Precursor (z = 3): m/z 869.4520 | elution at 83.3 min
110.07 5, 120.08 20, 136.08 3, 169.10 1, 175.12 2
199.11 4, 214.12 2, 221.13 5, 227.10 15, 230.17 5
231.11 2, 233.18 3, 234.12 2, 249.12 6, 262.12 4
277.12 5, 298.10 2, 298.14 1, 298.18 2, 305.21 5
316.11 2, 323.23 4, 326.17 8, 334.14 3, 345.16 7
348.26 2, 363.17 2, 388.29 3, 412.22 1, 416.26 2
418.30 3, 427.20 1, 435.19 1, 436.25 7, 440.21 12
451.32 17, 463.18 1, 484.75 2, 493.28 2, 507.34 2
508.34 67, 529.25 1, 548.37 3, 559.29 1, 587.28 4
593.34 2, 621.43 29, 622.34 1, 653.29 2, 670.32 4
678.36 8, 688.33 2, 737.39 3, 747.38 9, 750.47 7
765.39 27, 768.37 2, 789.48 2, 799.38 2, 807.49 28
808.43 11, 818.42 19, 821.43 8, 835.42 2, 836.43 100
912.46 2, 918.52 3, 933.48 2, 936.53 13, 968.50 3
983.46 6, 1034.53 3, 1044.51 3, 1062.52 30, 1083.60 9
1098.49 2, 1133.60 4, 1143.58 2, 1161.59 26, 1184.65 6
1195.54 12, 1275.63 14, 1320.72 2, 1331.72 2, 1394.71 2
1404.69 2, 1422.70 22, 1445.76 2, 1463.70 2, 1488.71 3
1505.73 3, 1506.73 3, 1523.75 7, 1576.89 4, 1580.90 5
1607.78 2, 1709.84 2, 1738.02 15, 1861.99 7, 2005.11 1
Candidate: (tmtpro)-MGQGSAPEVNFTFEGEIGK(tmtpro) (99%)
Calculated mass: 2605.3343 Da
Precursor mass error: -0.1 ppm
Share of listed intensity explained: 82%
Annotation:
b6+: 836.43
y2+: 508.34
b8+: 1062.52
y3+: 621.43
y5+: 807.49
b5+: 765.39
b9+: 1161.59
b11+: 1422.70
F immonium: 120.08
b6-H2O+: 818.42
y1+: 451.32
internal-PE: 227.10
b10+: 1275.63
y6+: 936.53
internal-PEVN: 440.21
a6+: 808.43
y7+: 1083.60
b5-H2O+: 747.38
b4+: 678.36
internal-PEV: 326.17
y4+: 750.47
b12+: 1523.75
internal-NFT-H2O: 345.16
b1+: 436.25
y8+: 1184.65
internal-FT: 249.12
intact tag: 305.21
internal-FE: 277.12
internal-FT-CO: 221.13
a9+: 1133.60
internal-PEVNF: 587.28
internal-PE-CO: 199.11
internal-NF: 262.12
a5+: 737.39
y6-H2O+: 918.52
a8+: 1034.53
b8-H2O+: 1044.51
b12-NH3+: 1506.73
internal-FEG: 334.14
b12-H2O+: 1505.73
b9-H2O+: 1143.58
b2+: 493.28
internal-PEVNFT: 688.33
internal-VN: 214.12
b7+: 933.48
internal-NFT: 363.17
internal-FT-H2O: 231.11
a3+: 593.34
y10+: 1445.76
y5-H2O+: 789.48
internal-NF-CO: 234.12
a11+: 1394.71
b11-H2O+: 1404.69
internal-EGE: 316.11
y9+: 1331.72
internal-EGE-H2O: 298.10
internal-TFEG: 435.19
internal-FEGE: 463.18
internal-APE: 298.14
internal-AP: 169.10

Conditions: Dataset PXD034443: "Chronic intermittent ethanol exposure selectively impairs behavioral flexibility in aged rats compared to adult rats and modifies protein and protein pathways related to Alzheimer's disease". Organism of origin: Rattus norvegicus. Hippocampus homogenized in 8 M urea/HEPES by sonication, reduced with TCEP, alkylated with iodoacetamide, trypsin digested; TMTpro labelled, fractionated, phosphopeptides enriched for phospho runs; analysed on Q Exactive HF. Sample details: material: hippocampus; time: young adult (8 weeks old at start); tmt mix: ethanol gavage and water gavage rats; fraction: 24. Digestion protease: trypsin. Analysis was carried out on Q Exactive HF.